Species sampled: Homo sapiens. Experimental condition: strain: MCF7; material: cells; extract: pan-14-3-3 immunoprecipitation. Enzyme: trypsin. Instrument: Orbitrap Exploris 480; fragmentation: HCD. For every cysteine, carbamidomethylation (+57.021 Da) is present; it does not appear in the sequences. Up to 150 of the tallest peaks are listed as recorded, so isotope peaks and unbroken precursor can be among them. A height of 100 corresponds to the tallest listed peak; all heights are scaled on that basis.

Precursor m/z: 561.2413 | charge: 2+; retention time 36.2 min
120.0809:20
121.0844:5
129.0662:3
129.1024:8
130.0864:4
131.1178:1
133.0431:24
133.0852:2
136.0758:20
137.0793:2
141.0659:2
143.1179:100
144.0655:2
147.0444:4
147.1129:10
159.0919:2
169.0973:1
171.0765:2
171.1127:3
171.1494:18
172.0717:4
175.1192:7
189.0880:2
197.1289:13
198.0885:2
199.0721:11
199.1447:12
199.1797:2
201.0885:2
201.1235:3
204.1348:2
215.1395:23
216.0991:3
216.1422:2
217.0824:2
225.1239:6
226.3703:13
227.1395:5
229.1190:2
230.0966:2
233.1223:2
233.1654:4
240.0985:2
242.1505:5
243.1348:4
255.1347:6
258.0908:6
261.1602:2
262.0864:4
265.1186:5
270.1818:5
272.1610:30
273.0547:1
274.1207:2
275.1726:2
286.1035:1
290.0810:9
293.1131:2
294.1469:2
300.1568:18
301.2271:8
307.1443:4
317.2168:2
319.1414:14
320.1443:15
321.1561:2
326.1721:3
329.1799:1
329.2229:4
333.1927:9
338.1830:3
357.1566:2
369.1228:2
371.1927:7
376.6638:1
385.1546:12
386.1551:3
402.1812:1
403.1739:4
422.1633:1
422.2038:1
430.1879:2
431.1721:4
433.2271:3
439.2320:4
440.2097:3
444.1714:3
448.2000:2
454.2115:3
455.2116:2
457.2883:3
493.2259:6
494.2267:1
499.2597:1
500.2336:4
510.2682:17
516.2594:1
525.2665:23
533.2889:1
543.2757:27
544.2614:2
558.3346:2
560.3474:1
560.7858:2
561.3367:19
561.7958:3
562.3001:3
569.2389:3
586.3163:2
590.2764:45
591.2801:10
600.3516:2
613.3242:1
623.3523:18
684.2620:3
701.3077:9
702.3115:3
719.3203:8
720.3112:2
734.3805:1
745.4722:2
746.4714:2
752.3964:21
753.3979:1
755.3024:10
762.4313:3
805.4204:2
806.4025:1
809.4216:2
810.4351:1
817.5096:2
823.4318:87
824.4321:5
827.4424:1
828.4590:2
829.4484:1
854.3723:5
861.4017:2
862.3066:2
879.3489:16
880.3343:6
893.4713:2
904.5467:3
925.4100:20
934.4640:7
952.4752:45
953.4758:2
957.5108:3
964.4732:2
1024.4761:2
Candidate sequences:
#1 ELCEPCWK (prob. 99%)
Calculated monoisotopic mass: 1120.4682 Da; Error: -0.1 ppm; Matched intensity: 20%; Backbone bonds with an ion: 6 of 7; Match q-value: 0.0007; Protein match: Tuberin (TSC2, P49815); Protein positions: 251-258; Taxon: Homo sapiens
Identified fragments:
ion	m/z
y1-H2O	129.1024
y1-NH3	130.0864
Imm-C(cam)	133.0431
y1	147.1129
Imm-W	159.0919
a2	215.1395
a2 M+1	216.1422
b2-H2O	225.1239
b2	243.1348
y2	333.1927
b3-H2O	385.1546
b3-H2O M+1	386.1551
y6-H2O++	431.1721
y3	493.2259
y3 M+1	494.2267
y4	590.2764
y4 M+1	591.2801
y5-H2O	701.3077
y5-H2O M+1	702.3115
y5	719.3203
y6	879.3489
Likely co-fragmented peptide: LEQEIATYR, charge 2, m/z 561.79; its peaks: y1 175.1192, y2 338.1830, b3 371.1927, y3 439.2320, b4 500.2336, y4 510.2682, b5 613.3242, y5 623.3523, y6 752.3964